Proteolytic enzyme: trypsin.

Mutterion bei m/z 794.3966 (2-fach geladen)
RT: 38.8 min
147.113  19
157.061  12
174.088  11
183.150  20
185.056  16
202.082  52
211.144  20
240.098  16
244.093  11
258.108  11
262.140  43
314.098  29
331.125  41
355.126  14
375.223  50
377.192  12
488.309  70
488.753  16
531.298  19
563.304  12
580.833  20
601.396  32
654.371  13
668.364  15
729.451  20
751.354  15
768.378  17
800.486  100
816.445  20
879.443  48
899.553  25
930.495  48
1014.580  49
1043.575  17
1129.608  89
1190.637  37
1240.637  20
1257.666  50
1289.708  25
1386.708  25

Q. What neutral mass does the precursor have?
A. 1586.779 Da, the result of (m/z minus 1.00728) times 2.

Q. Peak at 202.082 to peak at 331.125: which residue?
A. The spacing comes out at 129.043. That corresponds to glutamate (E), residue mass 129.043.

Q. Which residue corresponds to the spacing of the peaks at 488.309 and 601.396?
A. The interval measures 113.087 and matches leucine or isoleucine (L/I), residue mass 113.084.

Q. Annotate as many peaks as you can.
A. 147.11 [y_1] | 174.09 [a_2] | 185.06 [b_2-17] | 202.08 [b_2] | 240.10 [EQ-18 internal] | 244.09 [NE internal] | 258.11 [EQ internal] | 262.14 [y_2] | 314.10 [b_3-17] | 331.13 [b_3] | 375.22 [y_3] | 488.31 [y_4] | 601.40 [y_5] | 729.45 [y_6] | 800.49 [y_7] | 899.55 [y_8] | 1014.58 [y_9] | 1129.61 [y_10] | 1240.64 [y_11-17] | 1257.67 [y_11] | 1386.71 [y_12]

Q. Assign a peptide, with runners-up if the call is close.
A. SNEQDDVAQILLDK 99%

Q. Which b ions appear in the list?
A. b2 and b3.

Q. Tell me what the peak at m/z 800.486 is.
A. m/z: 800.486 | Ion: y_7 | Description: the last 7 residues (AQILLDK), charge 1+